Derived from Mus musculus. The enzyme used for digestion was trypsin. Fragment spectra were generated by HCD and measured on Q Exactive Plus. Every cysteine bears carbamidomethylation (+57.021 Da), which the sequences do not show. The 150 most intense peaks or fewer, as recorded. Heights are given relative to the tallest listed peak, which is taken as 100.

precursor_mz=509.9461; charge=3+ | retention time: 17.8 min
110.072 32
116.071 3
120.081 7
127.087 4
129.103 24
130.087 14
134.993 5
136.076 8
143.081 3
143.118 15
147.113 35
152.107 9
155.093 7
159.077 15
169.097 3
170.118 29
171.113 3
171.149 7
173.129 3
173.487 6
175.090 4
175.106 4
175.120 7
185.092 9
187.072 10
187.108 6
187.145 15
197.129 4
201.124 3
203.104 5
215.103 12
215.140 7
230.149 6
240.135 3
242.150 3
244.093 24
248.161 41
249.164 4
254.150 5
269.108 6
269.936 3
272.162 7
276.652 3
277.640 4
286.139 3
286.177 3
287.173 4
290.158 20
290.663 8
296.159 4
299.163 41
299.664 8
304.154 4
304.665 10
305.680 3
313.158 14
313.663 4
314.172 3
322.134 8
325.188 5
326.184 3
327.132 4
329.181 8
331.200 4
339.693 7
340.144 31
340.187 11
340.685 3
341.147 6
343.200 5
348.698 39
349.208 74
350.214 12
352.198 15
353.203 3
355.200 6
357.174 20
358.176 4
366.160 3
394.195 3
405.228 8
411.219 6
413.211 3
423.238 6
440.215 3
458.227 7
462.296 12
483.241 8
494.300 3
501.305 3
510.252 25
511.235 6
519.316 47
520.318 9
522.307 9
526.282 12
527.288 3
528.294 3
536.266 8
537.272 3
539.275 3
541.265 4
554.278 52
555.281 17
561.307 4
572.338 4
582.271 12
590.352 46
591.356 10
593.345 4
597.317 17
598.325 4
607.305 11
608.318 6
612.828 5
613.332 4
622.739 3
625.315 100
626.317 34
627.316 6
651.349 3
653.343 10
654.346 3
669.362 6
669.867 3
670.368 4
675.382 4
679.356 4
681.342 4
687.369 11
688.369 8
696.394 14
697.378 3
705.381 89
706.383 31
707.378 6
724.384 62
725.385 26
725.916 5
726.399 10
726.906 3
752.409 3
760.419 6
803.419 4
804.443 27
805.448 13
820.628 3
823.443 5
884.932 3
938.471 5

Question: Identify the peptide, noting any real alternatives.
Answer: AMHK[hydroxyisobutyryl]AVVDAGITTK
Reliability: 0.90

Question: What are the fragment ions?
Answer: 110.072 imm H | 116.071 y2-NH3++ | 129.103 y1-H2O | 130.087 y1-NH3 | 143.118 AV-CO internal | 147.113 y1 | 159.077 DA-CO internal | 171.113 AV internal | 175.090 a2 | 175.106 y3++ | 185.092 TT-H2O internal | 187.072 DA internal | 187.108 VD-CO internal | 187.145 IT-CO internal | 197.129 IT-H2O internal | 203.104 TT internal | 215.103 VD internal | 215.140 IT internal | 230.149 y2-H2O | 242.150 AGI internal | 244.093 DAG internal | 248.161 y2 | 249.164 y2 M+1 | 254.150 GIT-H2O internal | 269.108 MH internal | 272.162 GIT internal | 277.640 b4++ | 286.139 VDA internal | 286.177 K[hydroxyisobutyryl]A internal | 304.154 b5-H2O++ | 313.158 b5++ | 314.172 VVD internal | 322.134 b3-H2O | 331.200 y3-H2O | 340.144 b3 | 341.147 b3 M+1 | 343.200 AGIT internal | 349.208 y3 | 350.214 y3 M+1 | 352.198 HK[hydroxyisobutyryl] internal | 353.203 HK[hydroxyisobutyryl] internal M+1 | 423.238 HK[hydroxyisobutyryl]A internal | 462.296 y4 | 483.241 MHK[hydroxyisobutyryl] internal | 501.305 y5-H2O | 519.316 y5 | 520.318 y5 M+1 | 522.307 HK[hydroxyisobutyryl]AV internal | 526.282 a4 | 527.288 a4 M+1 | 536.266 b4-H2O | 537.272 b4-H2O M+1 | 554.278 b4 | 555.281 b4 M+1 | 572.338 y6-H2O | 590.352 y6 | 591.356 y6 M+1 | 597.317 a5 | 598.325 a5 M+1 | 607.305 b5-H2O | 625.315 b5 | 626.317 b5 M+1 | 627.316 b5 M+2 | 687.369 y7-H2O | 688.369 y7-H2O M+1 | 705.381 y7 | 706.383 y7 M+1 | 724.384 b6 | 725.385 b6 M+1 | 804.443 y8 | 805.448 y8 M+1 | 823.443 b7 | 938.471 b8

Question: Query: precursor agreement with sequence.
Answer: Theoretical m/z = 509.9448, thus error = +2.5 ppm.